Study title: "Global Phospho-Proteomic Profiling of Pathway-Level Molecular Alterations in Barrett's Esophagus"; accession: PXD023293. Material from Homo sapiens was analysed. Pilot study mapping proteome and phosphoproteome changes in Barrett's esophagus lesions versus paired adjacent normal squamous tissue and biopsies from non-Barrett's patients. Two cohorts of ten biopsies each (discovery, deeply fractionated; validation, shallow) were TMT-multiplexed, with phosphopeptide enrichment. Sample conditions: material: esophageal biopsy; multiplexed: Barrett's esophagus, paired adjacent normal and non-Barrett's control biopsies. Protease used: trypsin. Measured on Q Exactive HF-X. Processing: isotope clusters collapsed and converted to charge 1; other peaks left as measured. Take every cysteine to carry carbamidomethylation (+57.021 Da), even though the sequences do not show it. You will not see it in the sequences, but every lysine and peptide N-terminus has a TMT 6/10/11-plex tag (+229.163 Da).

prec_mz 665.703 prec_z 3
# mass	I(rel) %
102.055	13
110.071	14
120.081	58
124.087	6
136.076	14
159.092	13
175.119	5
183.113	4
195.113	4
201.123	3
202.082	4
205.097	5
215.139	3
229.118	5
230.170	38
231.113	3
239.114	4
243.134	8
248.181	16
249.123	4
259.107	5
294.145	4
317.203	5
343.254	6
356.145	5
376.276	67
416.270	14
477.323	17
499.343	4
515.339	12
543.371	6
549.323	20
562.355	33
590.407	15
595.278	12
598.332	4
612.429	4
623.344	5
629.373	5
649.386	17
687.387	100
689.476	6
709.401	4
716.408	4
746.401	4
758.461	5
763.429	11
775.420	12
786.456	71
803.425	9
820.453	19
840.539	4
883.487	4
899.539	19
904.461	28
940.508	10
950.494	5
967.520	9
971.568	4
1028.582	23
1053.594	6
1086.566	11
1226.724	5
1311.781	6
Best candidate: SVVGDVLEFGNSWK
Est. probability: 99%
Chemical formula: C86[13C]8H145N19[15N]2O26
Calculated monoisotopic mass: 1994.0879 Da
Backbone bonds with an ion: 12 of 13
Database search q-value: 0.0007
Organism: Homo sapiens
Neutral mass: 1994.087 Da
Order not shown by the fragments: G4-D5
Annotated peaks: {"102.055": "imm. E", "120.081": "imm. F", "159.092": "imm. W", "202.082": "int NS", "205.097": "int FG", "215.139": "int LE-CO", "230.170": "tag ion", "243.134": "int LE", "317.203": "b1+", "376.276": "y1+", "416.270": "b2+", "515.339": "b3+", "562.355": "y2+", "649.386": "y3+", "687.387": "b5+", "746.401": "y4-NH3+", "758.461": "a6+", "763.429": "y4+", "786.456": "b6+", "803.425": "y5-NH3+", "820.453": "y5+", "899.539": "b7+", "950.494": "y6-NH3+", "967.520": "y6+", "1028.582": "b8+"}